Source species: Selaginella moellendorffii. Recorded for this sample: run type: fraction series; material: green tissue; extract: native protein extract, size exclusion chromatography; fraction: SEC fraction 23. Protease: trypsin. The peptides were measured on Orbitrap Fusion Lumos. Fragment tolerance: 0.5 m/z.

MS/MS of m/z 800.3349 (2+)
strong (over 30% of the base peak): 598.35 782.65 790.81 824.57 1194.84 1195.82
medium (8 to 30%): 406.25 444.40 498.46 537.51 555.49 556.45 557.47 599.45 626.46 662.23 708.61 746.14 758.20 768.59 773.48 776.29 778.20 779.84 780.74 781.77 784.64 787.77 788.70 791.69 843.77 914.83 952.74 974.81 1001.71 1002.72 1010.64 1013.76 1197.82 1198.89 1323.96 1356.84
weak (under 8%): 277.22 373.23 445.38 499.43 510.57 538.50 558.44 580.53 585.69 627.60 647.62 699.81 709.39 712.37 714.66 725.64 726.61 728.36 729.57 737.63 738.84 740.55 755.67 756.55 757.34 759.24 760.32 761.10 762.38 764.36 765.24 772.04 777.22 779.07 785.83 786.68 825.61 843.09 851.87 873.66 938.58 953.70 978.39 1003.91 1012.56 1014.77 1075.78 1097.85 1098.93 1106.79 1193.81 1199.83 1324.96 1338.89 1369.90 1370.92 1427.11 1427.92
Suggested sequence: M[Oxidation]EEPSWSDNTYPK - 99%
Error: -0.4 ppm
Share of listed intensity explained: 24%
Backbone bonds with an ion: 8 of 12
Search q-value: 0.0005
Fragment ions: 737.63 = y(6) | 824.57 = y(7) | 1010.64 = y(8) | 1097.85 = y(9) | 1194.84 = y(10) | 1323.96 = y(11) | 277.22 = b(2) | 406.25 = b(3) | 1193.81 = b(10) | 1356.84 = b(11) | 825.61 = y(7) 13C | 1195.82 = y(10) 13C | 1324.96 = y(11) 13C